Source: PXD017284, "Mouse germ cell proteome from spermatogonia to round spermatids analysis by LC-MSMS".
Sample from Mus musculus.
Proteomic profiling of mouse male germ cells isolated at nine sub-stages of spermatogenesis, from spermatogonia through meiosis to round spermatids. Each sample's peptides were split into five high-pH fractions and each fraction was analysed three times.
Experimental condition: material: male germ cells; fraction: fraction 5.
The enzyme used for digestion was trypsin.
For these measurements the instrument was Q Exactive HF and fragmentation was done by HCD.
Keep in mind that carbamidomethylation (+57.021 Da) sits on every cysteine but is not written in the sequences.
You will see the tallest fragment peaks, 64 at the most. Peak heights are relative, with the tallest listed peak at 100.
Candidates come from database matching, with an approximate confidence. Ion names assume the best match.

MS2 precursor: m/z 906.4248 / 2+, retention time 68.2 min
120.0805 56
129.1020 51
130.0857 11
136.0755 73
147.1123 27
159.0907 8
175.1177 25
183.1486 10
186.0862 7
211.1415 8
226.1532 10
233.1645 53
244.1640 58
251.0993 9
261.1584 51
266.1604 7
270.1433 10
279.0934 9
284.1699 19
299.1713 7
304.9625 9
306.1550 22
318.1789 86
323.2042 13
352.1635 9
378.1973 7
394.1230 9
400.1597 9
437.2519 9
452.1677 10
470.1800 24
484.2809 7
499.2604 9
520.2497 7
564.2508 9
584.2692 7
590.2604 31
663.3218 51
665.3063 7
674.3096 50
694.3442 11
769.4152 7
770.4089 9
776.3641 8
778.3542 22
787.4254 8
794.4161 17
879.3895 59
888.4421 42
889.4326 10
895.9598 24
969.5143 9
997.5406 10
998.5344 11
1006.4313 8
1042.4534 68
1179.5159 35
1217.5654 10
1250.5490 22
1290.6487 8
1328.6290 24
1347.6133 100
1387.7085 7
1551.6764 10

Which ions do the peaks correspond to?
175.1177: y1 +R; 564.2508: y5; 663.3218: y6 +V; 778.3542: y7 +D; 879.3895: y8 +T; 1042.4534: y9 +Y; 1179.5159: y10 +H; 590.2604: y10^2+; 1250.5490: y11 +A; 1347.6133: y12 +P; 674.3096: y12^2+; 1551.6764: y14 +GF; 776.3641: y14^2+; 261.1584: b2 +IF; 318.1789: b3 +G; 665.3063: y12-18^2+; 233.1645: a2; 306.1550: internal PAH; 352.1635: internal FGF; 120.0805: Imm-F; 136.0755: Imm-Y

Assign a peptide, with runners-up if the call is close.
IFGFPAHYTDVSNMGR 0.99

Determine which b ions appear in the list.
b2 and b3.

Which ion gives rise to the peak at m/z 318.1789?
Identity of m/z 318.1789: b3 - the first 3 residues (IFG), charge 1+.